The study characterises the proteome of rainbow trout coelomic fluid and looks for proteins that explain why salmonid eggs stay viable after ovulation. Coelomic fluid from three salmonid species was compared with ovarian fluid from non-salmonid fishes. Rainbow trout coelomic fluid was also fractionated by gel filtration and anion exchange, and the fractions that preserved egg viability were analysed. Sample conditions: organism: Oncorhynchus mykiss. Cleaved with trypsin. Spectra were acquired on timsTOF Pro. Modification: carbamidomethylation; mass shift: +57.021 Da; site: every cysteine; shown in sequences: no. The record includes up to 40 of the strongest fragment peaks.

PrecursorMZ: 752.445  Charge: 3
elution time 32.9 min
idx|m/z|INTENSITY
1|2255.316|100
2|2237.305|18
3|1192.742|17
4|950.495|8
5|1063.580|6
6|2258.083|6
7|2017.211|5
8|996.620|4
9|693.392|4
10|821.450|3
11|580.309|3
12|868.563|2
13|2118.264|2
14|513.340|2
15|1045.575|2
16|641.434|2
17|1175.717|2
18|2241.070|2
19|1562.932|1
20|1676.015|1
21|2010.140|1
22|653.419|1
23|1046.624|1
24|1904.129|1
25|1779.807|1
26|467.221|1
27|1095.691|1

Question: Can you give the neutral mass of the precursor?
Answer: Result 2254.313 Da; calc: (m/z − 1.00728) × 3.

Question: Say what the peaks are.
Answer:
513.340,y5+
641.434,y6+
868.563,y8+
996.620,y9+
1095.691,y10+
1192.742,y11+
653.419,y12++
1562.932,y14+
1676.015,y15+
1904.129,y17+
2017.211,y18+
2118.264,y19+
467.221,b4+
580.309,b5+
693.392,b6+
821.450,b7+
950.495,b8+
1063.580,b9+
2010.140,b18+
1175.717,y11-NH3+
1045.575,b9-H2O+
2255.316,parent+

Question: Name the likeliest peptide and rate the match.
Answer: HTLDIIQELPVQNLKPAVVK (secure)

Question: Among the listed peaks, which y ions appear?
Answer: y5, y6, y8, y9, y10, y11, y12, y14, y15, y17, y18 and y19.

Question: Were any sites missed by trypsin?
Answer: Zero.

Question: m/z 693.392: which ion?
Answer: What appears at m/z 693.392 is b6+, namely the first 6 residues (HTLDII), charge 1+.